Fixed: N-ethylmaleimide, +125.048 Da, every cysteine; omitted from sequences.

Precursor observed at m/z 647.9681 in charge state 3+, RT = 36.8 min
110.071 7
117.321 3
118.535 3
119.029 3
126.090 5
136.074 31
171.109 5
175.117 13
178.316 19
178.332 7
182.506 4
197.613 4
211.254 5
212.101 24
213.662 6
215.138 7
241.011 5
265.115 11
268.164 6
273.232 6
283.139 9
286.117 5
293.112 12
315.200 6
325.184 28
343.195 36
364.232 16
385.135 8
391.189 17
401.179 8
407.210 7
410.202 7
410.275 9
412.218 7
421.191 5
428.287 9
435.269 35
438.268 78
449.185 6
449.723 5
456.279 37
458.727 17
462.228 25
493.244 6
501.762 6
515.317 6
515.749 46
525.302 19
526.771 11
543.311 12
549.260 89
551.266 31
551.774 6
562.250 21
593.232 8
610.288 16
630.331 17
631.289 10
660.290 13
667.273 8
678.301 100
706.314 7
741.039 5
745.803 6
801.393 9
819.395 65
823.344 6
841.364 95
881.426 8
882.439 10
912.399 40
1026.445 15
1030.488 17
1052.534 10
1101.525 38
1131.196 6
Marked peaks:
ion	m/z
y1 +R	175.12
y3 +SE	391.19
y4 +A	462.23
y5 +S	549.26
y6 +E	678.30
y7 +Y	841.36
y8 +A	912.40
y9 +N	1026.45
y10++ +P	562.25
b3 +ILH	364.23
b4 +A	435.27
b8	819.40
b8++	410.20
b9++ +P	458.73
b10 +N	1030.49
b10++	515.75
b11 +A	1101.53
b11++	551.27
y6-H2O	660.29
y14-NH3++	745.80
b9-H2O++	449.72
internal-PN	212.10
internal-YE-CO	265.12
internal-PNA	283.14
internal-YE	293.11
internal-PGDD	385.14
imm H	110.07
imm Y	136.07
Sequence: ILHAPGDDPNAYESASER - 99%
Modifications: none | Calculated monoisotopic mass: 1940.8864 Da | Precursor error: -2.0 ppm | Share of listed intensity explained: 61% | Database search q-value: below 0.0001 | Neutral mass: 1940.882 Da | Peptide ends: one end was not made by the enzyme | Residues the ladder does not order: I1-H3, P5-D8, S16-E17

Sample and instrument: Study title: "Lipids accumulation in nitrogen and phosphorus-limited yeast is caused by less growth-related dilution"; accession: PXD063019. Species in the dataset: Yarrowia lipolytica and Rhodotorula toruloides. Sample conditions: strain: IFO0880; material: cells; method: label-free data-dependent acquisition, Orbitrap Fusion Lumos. Protease used: trypsin. Peptide fragmentation: HCD.